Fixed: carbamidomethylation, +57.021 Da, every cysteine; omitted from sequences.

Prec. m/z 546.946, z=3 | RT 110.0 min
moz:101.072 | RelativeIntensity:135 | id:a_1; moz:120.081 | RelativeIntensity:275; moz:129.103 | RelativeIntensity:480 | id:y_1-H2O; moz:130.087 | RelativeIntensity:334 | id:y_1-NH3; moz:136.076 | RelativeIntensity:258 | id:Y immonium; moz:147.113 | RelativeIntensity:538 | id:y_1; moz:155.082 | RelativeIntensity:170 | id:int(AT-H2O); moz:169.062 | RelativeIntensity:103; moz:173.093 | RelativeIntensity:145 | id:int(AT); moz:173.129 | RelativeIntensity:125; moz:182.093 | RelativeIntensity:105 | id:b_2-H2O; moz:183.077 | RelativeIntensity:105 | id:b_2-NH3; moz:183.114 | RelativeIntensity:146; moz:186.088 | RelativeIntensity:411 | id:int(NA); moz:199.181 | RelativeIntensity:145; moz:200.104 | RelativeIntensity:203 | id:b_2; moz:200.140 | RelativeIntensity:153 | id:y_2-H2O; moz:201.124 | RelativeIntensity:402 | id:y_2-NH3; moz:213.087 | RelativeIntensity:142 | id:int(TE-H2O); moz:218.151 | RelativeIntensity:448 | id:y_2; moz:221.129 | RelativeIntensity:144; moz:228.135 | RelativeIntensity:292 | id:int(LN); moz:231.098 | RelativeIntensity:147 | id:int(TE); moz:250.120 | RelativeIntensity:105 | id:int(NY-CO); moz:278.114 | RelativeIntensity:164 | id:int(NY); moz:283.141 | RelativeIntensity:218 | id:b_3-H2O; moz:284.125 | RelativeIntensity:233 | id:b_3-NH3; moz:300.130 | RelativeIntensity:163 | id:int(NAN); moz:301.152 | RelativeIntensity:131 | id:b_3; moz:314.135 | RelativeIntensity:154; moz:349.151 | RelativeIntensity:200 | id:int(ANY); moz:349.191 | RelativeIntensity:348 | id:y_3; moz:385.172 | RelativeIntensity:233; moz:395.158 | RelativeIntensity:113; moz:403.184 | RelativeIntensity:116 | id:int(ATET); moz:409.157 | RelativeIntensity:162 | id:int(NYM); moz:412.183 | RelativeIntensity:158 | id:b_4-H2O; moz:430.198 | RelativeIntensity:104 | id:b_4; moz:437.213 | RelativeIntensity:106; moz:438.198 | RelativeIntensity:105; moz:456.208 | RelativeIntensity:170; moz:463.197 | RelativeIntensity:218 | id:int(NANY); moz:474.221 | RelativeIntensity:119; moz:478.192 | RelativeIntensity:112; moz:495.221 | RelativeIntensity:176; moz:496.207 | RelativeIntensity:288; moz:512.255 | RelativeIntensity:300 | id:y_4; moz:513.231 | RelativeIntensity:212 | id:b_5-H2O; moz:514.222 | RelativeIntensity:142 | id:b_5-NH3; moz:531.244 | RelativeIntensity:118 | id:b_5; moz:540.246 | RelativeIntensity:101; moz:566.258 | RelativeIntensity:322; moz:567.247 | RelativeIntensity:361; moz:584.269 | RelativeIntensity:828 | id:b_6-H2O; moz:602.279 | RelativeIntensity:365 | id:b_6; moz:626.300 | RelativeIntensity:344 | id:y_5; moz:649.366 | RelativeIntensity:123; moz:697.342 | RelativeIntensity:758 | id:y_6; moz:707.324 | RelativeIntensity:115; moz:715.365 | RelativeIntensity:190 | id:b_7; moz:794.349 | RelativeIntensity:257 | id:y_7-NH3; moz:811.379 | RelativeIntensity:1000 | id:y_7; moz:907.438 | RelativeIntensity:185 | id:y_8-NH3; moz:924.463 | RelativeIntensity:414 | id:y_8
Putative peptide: QATETAILNANYMAK [99%]
Calculated monoisotopic mass: 1637.8083 Da | Explained intensity: 77% | Cleavages seen: 13 of 14 | Protein: Glycine dehydrogenase (decarboxylating), mitochondrial (GLDC, P23378) | Position in protein: 828-842 | Neutral mass: 1637.816 Da

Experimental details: The sample analysed here came from Homo sapiens. Experimental condition: method: Q Exactive, LC-MS/MS. Enzyme: trypsin. Fragmented by HCD.